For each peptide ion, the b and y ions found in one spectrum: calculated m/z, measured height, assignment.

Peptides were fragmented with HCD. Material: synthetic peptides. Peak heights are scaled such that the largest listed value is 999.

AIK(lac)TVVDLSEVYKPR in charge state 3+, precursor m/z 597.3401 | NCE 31
    [175.119] 999 (y1)
    [185.128] 480 (b2)
    [193.126] 37 (b3^2)
    [272.172] 648 (y2)
    [331.703] 83 (y5^2)
    [385.245] 397 (b3)
    [396.224] 223 (y6^2)
    [400.232] 111 (b7^2)
    [400.267] 240 (y3)
    [439.740] 20 (y7^2)
    [486.292] 127 (b4)
    [496.282] 368 (y8^2)
    [553.796] 466 (y9^2)
    [563.330] 698 (y4)
    [585.361] 74 (b5)
    [603.330] 927 (y10^2)
    [614.345] 45 (b11^2)
    [652.864] 326 (y11^2)
    [662.398] 266 (y5)
    [684.429] 17 (b6)
    [703.388] 422 (y12^2)
    [791.441] 424 (y6)
    [803.446] 460 (y13^2)
    [878.473] 696 (y7)
    [991.557] 176 (y8)
    [1106.584] 851 (y9)
    [1205.652] 511 (y10)
    [1304.721] 154 (y11)
    [1405.769] 43 (y12)

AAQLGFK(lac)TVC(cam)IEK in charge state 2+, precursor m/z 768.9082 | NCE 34
    [143.081] 369 (b2)
    [147.113] 246 (y1)
    [271.140] 999 (b3)
    [276.155] 197 (y2)
    [384.224] 111 (b4)
    [389.239] 130 (y3)
    [441.246] 107 (b5)
    [577.300] 49 (y9^2)
    [588.314] 60 (b6)
    [633.842] 27 (y10^2)
    [788.430] 34 (b7)
    [1153.592] 395 (y9)

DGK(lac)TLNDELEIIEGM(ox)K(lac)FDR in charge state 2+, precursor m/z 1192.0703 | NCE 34
    [175.119] 817 (y1)
    [290.146] 170 (y2)
    [373.172] 999 (b3)
    [437.214] 137 (y3)
    [474.219] 379 (b4)
    [637.330] 189 (y4)
    [784.366] 101 (y5)
    [841.387] 314 (y6)
    [970.430] 323 (y7)
    [1083.514] 396 (y8)
    [1196.598] 228 (y9)
    [1325.641] 157 (y10)